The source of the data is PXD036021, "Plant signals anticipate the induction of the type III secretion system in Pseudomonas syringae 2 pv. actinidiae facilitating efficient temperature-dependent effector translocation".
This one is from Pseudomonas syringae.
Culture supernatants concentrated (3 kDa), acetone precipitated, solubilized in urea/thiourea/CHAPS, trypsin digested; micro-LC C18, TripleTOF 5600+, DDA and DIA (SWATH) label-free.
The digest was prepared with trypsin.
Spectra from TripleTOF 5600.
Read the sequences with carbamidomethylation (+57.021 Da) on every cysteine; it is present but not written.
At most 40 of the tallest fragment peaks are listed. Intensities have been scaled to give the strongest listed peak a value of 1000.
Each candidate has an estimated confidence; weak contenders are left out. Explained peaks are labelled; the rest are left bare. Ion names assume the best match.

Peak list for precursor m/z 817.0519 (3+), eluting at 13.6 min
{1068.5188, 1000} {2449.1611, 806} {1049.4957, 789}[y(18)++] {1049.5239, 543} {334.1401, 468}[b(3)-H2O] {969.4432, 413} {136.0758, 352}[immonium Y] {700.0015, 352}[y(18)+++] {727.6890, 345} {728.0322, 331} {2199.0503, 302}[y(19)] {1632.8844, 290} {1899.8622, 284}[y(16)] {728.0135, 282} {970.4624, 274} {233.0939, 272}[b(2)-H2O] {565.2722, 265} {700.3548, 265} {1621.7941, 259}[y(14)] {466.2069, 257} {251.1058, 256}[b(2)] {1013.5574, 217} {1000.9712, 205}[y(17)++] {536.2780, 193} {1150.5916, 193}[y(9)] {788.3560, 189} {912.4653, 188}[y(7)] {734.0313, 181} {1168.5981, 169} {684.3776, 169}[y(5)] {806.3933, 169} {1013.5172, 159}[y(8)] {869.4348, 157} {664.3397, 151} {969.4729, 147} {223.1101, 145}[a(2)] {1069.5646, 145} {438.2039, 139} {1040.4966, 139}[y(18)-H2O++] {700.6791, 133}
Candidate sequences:
#1 YSTPTYDTQGNAHTLDQYFVK (very likely)
Chemical formula: C110H157N27O37 | Monoisotopic mass: 2448.1234 Da | Precursor mass error: +4.3 ppm | Matched intensity: 39% | Cleavages seen: 9 of 20 | Stretches of unproven order: Y1-S2, Y6-D7, T8-A12, L15-D16, Q17-K21